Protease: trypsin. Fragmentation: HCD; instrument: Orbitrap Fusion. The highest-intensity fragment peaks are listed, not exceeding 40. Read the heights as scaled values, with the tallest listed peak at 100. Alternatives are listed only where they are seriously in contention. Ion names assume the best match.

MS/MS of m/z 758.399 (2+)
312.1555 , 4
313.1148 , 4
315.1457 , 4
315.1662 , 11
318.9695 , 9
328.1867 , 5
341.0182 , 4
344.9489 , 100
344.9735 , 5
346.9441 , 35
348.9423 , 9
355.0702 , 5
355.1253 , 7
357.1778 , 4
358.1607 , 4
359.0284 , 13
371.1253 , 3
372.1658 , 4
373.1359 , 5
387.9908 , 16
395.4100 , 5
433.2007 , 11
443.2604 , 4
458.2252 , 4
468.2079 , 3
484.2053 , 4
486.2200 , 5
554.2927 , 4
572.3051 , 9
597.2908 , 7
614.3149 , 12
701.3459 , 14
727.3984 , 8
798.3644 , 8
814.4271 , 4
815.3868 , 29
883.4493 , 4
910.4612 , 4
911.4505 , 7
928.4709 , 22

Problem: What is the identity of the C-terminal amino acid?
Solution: Leucine or isoleucine, written L/I.

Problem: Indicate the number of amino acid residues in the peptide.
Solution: Residues: 13.

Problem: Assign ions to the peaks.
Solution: b3 +NSL 315.1662; b4 +K 443.2604; b5 +E 572.3051; b6 +E 701.3459; b7 +N 815.3868; b8 +L 928.4709; y3-18 358.1607; b5-18 554.2927; b7-17 798.3644; b8-18 910.4612; b8-17 911.4505; LVD internal 328.1867; EEN-18 internal 355.1253; ENL internal 357.1778; EEN internal 373.1359; EENL internal 486.2200

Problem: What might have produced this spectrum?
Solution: NSLKEENLLVDEI
Conf.: 99%